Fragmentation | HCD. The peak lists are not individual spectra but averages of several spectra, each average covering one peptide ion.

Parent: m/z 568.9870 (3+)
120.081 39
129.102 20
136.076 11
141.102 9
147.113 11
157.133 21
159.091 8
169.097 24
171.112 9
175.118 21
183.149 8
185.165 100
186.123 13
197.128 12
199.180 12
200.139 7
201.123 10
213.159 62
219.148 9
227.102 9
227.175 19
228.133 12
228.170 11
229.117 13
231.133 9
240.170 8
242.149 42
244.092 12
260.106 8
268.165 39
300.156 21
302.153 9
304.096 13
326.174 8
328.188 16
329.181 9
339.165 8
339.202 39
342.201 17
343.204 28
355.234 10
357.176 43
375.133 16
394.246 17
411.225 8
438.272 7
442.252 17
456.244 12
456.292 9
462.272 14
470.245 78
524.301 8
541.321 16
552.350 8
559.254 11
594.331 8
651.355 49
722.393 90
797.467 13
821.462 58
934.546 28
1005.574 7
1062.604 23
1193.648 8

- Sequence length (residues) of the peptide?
  17 residues.

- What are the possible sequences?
  VLALDMGALVAGAKYRG (confidence 0.99)

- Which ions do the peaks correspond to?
  185.165  a2
722.393  y7
213.159  b2
821.462  y8
651.355  y6
242.149  int. GAL
934.546  y9
1062.604  y11
300.156  int. ALD
375.133  int. DMGA
304.096  int. DMG
228.133  int. VAG
136.076  imm Y
355.234  int. ALVA
260.106  int. MGA
594.331  y5
1193.648  y12
1005.574  y10

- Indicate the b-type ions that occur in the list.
  b2.

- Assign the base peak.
  At m/z 185.165 the ion is a2, which denotes the first 2 residues (VL), charge 1+, minus CO.

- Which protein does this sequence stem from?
  Chaperone protein ClpB (clpB, P63284), residues 237 to 253.

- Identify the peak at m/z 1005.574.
  The peak at m/z 1005.574 belongs to y10, i.e. the last 10 residues (ALVAGAKYRG), charge 1+.